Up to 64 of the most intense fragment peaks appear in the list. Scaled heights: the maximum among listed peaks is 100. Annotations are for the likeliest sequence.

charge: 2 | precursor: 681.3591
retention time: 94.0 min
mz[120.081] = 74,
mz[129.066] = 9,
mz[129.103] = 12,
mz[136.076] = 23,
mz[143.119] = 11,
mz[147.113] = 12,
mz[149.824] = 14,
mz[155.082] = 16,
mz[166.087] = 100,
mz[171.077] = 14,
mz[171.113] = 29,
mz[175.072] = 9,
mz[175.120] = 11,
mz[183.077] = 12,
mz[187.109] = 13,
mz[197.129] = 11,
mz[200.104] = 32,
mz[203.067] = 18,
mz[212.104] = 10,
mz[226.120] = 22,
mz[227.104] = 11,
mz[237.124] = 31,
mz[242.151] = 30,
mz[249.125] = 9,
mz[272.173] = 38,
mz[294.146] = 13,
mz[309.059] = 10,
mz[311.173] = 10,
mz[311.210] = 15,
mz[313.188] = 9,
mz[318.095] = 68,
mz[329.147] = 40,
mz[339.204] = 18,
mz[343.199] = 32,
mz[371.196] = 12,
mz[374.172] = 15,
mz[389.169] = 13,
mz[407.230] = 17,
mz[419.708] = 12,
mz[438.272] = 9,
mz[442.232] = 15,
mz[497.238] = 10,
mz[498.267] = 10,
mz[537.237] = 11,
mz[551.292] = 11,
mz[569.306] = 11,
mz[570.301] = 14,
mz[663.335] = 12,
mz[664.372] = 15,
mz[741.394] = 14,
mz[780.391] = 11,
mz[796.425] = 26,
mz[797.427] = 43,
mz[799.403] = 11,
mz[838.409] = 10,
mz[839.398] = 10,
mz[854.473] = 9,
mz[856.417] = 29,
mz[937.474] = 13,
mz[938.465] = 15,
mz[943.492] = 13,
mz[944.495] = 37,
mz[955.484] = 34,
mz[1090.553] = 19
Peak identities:
y1 +F 166.087
y2 +A 237.124
y3 +G 294.146
y4 +L 407.230
y7 +TGV 664.372
b2 +AQ 200.104
b3 +E 329.147
b4 +L 442.232
b7 +QQT 799.403
b8 +G 856.417
b9 +V 955.484
b2-NH3 183.077
b8-H2O 838.409
b8-NH3 839.398
b9-H2O 937.474
b9-NH3 938.465
internal LGA 242.151
internal QEL 371.196
immonium F 120.081
First choice: AQELQQTGVLGAF
How sure: confident, 99%
Molecular formula: C60H96N16O20 | Mass error: +3.6 ppm | Backbone bonds with an ion: 10 of 12 | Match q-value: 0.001 | Protein: Laminin subunit beta-2 (LAMB2, P55268) | Location: 1215-1227 | Organism: Homo sapiens | Measured neutral mass: 1360.704 Da

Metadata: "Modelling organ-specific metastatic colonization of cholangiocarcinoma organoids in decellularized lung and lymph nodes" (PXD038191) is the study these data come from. Organism(s): Homo sapiens. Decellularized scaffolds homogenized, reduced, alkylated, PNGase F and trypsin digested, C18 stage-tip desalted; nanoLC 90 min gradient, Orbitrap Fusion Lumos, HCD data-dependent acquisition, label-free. Experimental condition: material: decellularized lung tissue. Digest: trypsin. Acquired on Orbitrap Fusion Lumos with HCD.